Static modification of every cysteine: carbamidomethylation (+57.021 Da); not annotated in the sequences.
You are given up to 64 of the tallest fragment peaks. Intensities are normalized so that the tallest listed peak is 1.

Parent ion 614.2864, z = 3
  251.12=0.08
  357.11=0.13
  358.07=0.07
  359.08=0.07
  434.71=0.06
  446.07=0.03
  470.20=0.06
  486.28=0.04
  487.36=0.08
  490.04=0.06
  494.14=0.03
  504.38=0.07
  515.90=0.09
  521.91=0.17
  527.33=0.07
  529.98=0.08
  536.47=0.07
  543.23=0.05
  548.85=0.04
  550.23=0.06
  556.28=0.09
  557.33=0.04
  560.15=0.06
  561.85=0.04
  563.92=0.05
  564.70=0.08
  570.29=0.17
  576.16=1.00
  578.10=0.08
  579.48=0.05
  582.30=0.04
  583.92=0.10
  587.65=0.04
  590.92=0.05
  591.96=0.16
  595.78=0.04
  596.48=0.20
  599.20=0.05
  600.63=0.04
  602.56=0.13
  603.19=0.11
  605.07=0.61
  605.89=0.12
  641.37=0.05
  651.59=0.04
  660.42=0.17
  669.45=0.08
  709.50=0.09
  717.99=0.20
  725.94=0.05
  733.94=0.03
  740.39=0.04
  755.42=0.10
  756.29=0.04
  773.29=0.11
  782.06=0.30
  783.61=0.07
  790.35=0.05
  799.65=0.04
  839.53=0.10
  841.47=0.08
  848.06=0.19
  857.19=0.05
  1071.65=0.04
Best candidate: N(deam)YKDHANELNHEVEK
ID confidence: fairly confident
PTMs: deamidation on N1 | Chemical formula: C78H117N23O29 | Theoretical neutral mass: 1839.8388 Da | Mass error: -0.8 ppm | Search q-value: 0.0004 | Protein: Uncharacterized protein SAV0968 (SAV0968, Q99VC2) | Taxon: Staphylococcus aureus | Observed mass: 1839.837 Da
Fragment assignments:
m/z 641.37: y5
m/z 755.42: y6
m/z 556.28: y9++
m/z 717.99: y12++
m/z 782.06: y13++
m/z 521.91: y13+++
m/z 576.16: y14+++
m/z 487.36: b8++
m/z 669.45: b11++
m/z 733.94: b12++
m/z 848.06: b14++
m/z 486.28: y4-H2O
m/z 251.12: a2
m/z 591.96: y10++ or b10-H2O++
m/z 660.42: y11++ or b11-H2O++
m/z 756.29: y6 13C

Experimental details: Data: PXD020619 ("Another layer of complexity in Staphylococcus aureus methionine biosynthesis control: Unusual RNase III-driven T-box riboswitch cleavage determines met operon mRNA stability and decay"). The sample under study is from Staphylococcus aureus subsp. aureus str. Newman. Experimental condition: strain: Newman; material: cells; medium: chemically defined medium without methionine; treatment: methionine addition after methionine deprivation; dose: 10 mM methionine; time: 60 min after methionine addition; method: Orbitrap Elite, label-free. The protein sample was treated with trypsin for digestion. The data were collected using CID fragmentation. Expect fragment mass errors of up to 0.5 m/z.